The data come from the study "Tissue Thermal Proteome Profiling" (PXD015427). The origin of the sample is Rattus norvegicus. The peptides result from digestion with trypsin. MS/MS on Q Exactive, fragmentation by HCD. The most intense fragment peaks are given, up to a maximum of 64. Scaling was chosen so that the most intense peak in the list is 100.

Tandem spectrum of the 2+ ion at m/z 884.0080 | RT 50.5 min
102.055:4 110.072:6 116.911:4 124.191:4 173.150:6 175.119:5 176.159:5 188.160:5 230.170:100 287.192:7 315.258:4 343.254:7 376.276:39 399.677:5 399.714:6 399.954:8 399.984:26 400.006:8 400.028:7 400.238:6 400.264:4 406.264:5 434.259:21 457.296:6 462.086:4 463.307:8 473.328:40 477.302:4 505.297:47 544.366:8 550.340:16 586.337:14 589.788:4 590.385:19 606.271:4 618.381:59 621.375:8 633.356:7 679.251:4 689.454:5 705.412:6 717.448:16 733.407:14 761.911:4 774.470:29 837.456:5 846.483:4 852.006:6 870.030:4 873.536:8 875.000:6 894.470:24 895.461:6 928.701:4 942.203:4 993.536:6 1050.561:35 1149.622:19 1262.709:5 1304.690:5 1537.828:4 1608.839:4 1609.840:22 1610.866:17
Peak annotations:
y1: 376.276
y2: 463.307
y3: 550.340
y4: 621.375
y6: 837.456
y7: 894.470
y8: 993.536
y9: 1050.561
y10: 1149.622
y11: 1262.709
b1: 287.192
b2: 434.259
b3: 505.297
b4: 618.381
b5: 717.448
b6: 774.470
b7: 873.536
b12: 1304.690
a2: 406.264
a3: 477.302
a4: 590.385
a5: 689.454
p-H2O²⁺: 875.000
imm(E): 102.055
tag ion: 230.170
Rank 1: [+229.1629]-GFALVGVGSEASSK[+229.1629]
Chance of being right: 99%
Lower-ranked matches: none in contention
Theoretical neutral mass: 1765.9980 Da | Precursor error: +2.0 ppm | Share of listed intensity explained: 62% | Cleavages seen: 12 of 13 | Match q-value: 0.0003 | Source protein: Cleavage and polyadenylation specificity factor subunit 6 (Cpsf6, A6IGS9) | Position in protein: 125-138 | Protein's organism: Rattus norvegicus | Observed mass: 1766.001 Da | Order not shown by the fragments: S9-E10